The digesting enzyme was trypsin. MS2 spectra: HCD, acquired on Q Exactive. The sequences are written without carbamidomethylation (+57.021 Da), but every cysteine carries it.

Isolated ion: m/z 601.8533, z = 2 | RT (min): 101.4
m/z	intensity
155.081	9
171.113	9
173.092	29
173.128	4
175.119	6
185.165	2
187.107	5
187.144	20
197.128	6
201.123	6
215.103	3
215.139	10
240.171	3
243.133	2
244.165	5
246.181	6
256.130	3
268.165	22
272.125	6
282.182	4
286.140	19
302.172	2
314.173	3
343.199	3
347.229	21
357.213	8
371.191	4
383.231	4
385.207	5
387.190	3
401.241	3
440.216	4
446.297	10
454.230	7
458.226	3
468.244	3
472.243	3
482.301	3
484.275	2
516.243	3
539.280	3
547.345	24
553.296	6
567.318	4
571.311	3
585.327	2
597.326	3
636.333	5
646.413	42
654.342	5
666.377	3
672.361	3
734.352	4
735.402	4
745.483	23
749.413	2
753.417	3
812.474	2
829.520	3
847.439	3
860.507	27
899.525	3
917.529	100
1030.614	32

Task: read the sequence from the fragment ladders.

Taking the precursor at m/z 601.8533 with its charge of 2+, we get a neutral mass of 1201.692 Da.

y fragments, read from the C-terminus, starting with one water and one proton (19.018):
y2 246.181: +227.163 = perhaps K + V (order unknown)
y3 347.229: +101.048 = T
y4 446.297: +99.068 = V
y5 547.345: +101.048 = T
y6 646.413: +99.068 = V
y7 745.483: +99.070 = V
y8 860.507: +115.024 = D
y9 917.529: +57.022 = G
y10 1030.614: +113.085 = L/I
Last y ion to MH+: 172.09 = perhaps A + T (order unknown)

From a start of one proton (1.007), the b ions read from the N-terminal end:
b2 173.092: +172.085 = perhaps A + T (order unknown)
b4 343.199: +170.107 = perhaps A + V, or G + L/I (order unknown)
b5 458.226: +115.027 = D

From these steps alone: [gap 172.085]LGDVVTVT[gap 227.163]. Mass does not tell L from I, so L stands for either.

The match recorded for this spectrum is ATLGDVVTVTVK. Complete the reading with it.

172.085 = AT (calculated 172.085)
227.163 = VK (calculated 227.163)
Whole peptide: calculated 1201.692 Da, measured 1201.692.

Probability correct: 99%
Peak annotations:
246.181: y2
347.229: y3
446.297: y4
547.345: y5
646.413: y6
745.483: y7
860.507: y8
917.529: y9
1030.614: y10
173.092: b2
343.199: b4
458.226: b5
899.525: y9-H2O
155.081: b2-H2O
268.165: b3-H2O
440.216: b5-H2O
539.280: b6-H2O
171.113: int(LG)
173.128: int(VT-CO)
187.107: int(DV-CO)
187.144: int(TL-CO)
197.128: int(TL-H2O)
201.123: int(VT)
215.103: int(DV)
215.139: int(TL)
272.125: int(GDV)
286.140: int(LGD)
302.172: int(TVT)
314.173: int(DVV)
371.191: int(GDVV)
385.207: int(LGDV)
387.190: int(TLGD)
401.241: int(VTVT)